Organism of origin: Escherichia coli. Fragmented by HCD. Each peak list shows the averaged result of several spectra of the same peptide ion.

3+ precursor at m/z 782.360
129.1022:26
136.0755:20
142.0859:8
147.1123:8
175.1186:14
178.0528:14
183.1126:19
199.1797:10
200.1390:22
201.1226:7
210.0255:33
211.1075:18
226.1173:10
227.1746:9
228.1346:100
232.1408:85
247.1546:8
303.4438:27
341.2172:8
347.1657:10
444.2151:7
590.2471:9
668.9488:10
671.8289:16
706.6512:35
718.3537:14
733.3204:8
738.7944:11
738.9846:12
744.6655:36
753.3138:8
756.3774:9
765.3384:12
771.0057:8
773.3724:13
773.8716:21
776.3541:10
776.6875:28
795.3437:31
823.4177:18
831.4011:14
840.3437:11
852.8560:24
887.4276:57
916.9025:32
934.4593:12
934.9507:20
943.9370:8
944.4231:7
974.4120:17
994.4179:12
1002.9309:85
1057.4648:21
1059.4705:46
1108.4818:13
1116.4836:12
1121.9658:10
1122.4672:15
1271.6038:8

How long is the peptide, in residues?
It contains 20 residues.

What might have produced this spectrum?
LNLGDKDLSRDDYSYNEDGR, 0.99

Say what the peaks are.
175.1186 y1
232.1408 y2
347.1657 y3
590.2471 y5
753.3138 y6
840.3437 y7
738.7944 y12^2+
795.3437 y13^2+
852.8560 y14^2+
916.9025 y15^2+
974.4120 y16^2+
1002.9309 y17^2+
668.9488 y17^3+
1059.4705 y18^2+
706.6512 y18^3+
1116.4836 y19^2+
744.6655 y19^3+
228.1346 b2
341.2172 b3
756.3774 b7
671.8289 b12^2+
1057.4648 b18^2+
994.4179 y17-NH3^2+
211.1075 b2-NH3
200.1390 a2
776.3541 p-H2O^3+
776.6875 p-NH3^3+
183.1126 LS-H2O internal
201.1226 LS internal
136.0755 Y immonium